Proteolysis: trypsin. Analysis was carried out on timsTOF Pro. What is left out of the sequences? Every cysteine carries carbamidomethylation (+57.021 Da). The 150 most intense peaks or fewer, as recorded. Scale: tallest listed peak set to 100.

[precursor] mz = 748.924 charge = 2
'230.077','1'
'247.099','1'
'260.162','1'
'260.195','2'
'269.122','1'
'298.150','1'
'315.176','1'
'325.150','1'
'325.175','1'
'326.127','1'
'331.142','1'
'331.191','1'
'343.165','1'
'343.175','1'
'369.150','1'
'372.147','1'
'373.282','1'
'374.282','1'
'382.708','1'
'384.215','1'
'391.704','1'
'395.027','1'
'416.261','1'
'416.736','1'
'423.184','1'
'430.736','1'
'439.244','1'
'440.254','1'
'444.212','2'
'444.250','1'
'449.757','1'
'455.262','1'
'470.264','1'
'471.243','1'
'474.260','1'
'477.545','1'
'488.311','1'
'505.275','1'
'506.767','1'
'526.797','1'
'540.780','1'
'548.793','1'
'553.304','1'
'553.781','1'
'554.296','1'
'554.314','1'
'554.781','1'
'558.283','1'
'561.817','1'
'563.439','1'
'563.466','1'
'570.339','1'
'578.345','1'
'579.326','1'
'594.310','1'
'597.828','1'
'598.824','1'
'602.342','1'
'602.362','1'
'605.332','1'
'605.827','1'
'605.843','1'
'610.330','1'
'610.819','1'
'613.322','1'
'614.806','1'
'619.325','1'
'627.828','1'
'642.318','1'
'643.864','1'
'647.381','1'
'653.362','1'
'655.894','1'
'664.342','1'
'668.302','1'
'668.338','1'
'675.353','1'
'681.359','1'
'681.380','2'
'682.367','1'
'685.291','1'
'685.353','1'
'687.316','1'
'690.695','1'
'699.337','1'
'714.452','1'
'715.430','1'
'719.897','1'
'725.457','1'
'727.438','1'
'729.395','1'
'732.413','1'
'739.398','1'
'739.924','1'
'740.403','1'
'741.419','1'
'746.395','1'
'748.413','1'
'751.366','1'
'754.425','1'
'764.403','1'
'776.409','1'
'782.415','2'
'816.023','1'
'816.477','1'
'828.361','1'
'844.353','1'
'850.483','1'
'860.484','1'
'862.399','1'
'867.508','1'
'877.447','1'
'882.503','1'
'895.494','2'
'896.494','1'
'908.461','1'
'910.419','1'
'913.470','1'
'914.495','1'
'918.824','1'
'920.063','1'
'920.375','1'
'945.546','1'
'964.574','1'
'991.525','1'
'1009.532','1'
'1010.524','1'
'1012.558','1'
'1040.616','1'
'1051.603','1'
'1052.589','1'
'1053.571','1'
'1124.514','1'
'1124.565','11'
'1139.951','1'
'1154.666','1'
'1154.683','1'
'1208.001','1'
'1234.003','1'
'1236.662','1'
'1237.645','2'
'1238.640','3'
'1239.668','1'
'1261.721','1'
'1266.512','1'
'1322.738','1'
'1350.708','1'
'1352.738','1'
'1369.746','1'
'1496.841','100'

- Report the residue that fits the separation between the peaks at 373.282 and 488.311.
  The difference is 115.029, which corresponds to aspartate (D), residue mass 115.027.

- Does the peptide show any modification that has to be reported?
  No modifications to list.

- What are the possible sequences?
  GERPLQTINDLIK
How sure: confident
Not ruled out: nothing close

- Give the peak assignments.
  1496.841,p+
1124.565,b10+
1238.640,b11+ iso1
1237.645,b11+
895.494,b8+
782.415,b7+
260.195,y2+
343.175,b3+
681.359,b6+
896.494,b8+ iso1
619.325,b11++
1154.683,y10+
382.708,b7-H2O++
740.403,p-NH3++
553.781,b10-H2O++
682.367,b6+ iso1
505.275,b9++
610.819,b11-NH3++
391.704,b7++
739.924,p-H2O++
602.342,y5+
664.342,b6-NH3+
553.304,b5+
488.311,y4+
373.282,y3+
610.330,b11-H2O++
439.244,b8-H2O++
764.403,b7-H2O+
647.381,y11-NH3++
816.477,y7+
315.176,a3+
715.430,y6+
655.894,y11++
991.525,b9-H2O+
1009.532,b9+